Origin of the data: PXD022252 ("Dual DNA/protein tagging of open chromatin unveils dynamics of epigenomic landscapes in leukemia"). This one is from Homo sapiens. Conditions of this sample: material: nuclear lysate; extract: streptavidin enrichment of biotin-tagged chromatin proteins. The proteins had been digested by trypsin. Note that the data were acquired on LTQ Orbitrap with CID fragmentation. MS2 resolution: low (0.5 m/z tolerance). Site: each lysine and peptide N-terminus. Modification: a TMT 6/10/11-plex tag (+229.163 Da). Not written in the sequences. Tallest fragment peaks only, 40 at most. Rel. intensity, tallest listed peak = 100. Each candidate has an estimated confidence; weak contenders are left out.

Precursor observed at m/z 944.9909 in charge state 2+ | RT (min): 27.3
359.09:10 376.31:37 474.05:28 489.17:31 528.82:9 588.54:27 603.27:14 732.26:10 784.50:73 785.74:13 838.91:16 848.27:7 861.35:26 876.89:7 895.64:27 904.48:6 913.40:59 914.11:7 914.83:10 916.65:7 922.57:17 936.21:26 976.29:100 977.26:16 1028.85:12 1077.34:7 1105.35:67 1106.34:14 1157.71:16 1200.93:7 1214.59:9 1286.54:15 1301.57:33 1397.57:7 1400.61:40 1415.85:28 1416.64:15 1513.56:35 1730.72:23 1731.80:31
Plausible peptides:
  EDEEEDEPVVIK | firm
Elemental formula: C76[13C]8H135N15[15N]2O31; Backbone bonds with an ion: 10 of 11; Protein: Targeting protein for Xklp2 (TPX2, Q9ULW0); Organism: Homo sapiens
Ion assignments: b1 (359.09), y1 (376.31), b2 (474.05), y2 (489.17), y3 (588.54), b3 (603.27), b4 (732.26), y5 (784.50), b5 (861.35), y6-H2O (895.64), y6 (913.40), precursor-H2O++ (936.21), b6 (976.29), b6 isotope (977.26), y7 (1028.85), a7 (1077.34), b7 (1105.35), b7 isotope (1106.34), y8 (1157.71), y9 (1286.54), b9 (1301.57), y10-H2O (1397.57), b10 (1400.61), y10 (1415.85), b11 (1513.56)